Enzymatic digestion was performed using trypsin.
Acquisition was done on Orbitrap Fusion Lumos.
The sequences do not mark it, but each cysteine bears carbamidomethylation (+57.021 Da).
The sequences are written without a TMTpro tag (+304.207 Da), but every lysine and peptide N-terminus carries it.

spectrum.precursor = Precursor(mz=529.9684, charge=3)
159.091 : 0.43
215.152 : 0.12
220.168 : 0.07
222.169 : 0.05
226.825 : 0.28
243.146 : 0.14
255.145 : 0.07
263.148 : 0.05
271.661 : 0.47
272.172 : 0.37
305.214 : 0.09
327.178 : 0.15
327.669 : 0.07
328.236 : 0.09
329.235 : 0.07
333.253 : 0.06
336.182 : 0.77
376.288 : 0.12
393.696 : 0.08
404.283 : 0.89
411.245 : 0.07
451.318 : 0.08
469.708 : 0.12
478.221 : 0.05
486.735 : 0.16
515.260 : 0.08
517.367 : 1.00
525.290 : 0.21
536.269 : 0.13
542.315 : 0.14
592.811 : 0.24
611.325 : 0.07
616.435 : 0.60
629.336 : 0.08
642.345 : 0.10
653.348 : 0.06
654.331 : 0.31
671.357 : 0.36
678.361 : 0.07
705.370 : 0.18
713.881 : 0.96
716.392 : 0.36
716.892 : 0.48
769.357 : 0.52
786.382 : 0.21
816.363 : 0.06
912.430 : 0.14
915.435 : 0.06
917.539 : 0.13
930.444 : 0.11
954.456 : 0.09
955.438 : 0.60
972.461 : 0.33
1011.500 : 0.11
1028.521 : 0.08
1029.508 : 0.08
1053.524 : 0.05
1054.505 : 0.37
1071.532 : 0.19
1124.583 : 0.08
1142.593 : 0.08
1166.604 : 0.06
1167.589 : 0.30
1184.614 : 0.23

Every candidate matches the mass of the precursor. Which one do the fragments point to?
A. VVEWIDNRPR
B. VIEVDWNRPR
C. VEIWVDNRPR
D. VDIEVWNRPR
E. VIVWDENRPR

E = VIVWDENRPR. Matched ions (b and y): 6 for A, 9 for B, 6 for C, 6 for D and 17 for E.

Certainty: 99%
Assignments: 159.091 -> immonium W; 255.145 -> y2-NH3; 263.148 -> y4-NH3²⁺; 271.661 -> y4²⁺; 272.172 -> y2; 305.214 -> cleaved tag; 327.178 -> y5-H2O²⁺; 327.669 -> y5-NH3²⁺; 336.182 -> y5²⁺; 376.288 -> a1; 393.696 -> y6²⁺; 404.283 -> b1; 411.245 -> y3-NH3; 478.221 -> y7-NH3²⁺; 486.735 -> y7²⁺; 517.367 -> b2; 525.290 -> y4-NH3; 536.269 -> y8²⁺; 542.315 -> y4; 592.811 -> y9²⁺; 616.435 -> b3; 653.348 -> y5-H2O; 654.331 -> y5-NH3; 671.357 -> y5; 769.357 -> y6-NH3; 786.382 -> y6; 917.539 -> b5; 954.456 -> y7-H2O; 955.438 -> y7-NH3; 972.461 -> y7; 1053.524 -> y8-H2O; 1054.505 -> y8-NH3; 1071.532 -> y8; 1166.604 -> y9-H2O; 1167.589 -> y9-NH3; 1184.614 -> y9